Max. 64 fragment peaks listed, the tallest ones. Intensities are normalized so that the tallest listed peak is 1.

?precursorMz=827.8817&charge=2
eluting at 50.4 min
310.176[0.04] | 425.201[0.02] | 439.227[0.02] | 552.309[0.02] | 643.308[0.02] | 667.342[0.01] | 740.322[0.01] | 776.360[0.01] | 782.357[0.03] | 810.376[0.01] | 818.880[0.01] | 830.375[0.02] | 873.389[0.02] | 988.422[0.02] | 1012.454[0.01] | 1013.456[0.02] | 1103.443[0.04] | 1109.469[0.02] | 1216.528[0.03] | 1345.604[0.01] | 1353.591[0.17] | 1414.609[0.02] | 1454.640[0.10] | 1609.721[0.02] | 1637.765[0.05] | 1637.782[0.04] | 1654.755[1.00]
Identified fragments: y2 310.176, y3 425.201, b4 439.227, b5 552.309, y5 643.308, b6 667.342, b7 782.357, precursor-H2O++ 818.880, y7 873.389, y8 988.422, b9 1012.454, y9 1103.443, y10 1216.528, b12 1345.604, y11 1353.591, y12 1454.640, precursor 1654.755
Assignment: SLTHLDDTEFADYK [almost certain]
Chemical formula: C73H107N17O27; Calculated mass: 1653.7522 Da; Error: -2.0 ppm; Share of listed intensity explained: 88%; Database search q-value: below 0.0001; Protein: Apolipoprotein A-Ib (LOC109093190, A0A8C2D7J2); Order taken from the database: S1-L2, T8-E9, F10-A11, Y13-K14

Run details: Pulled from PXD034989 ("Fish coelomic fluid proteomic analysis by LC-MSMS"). Digest: trypsin. These spectra were measured on timsTOF Pro.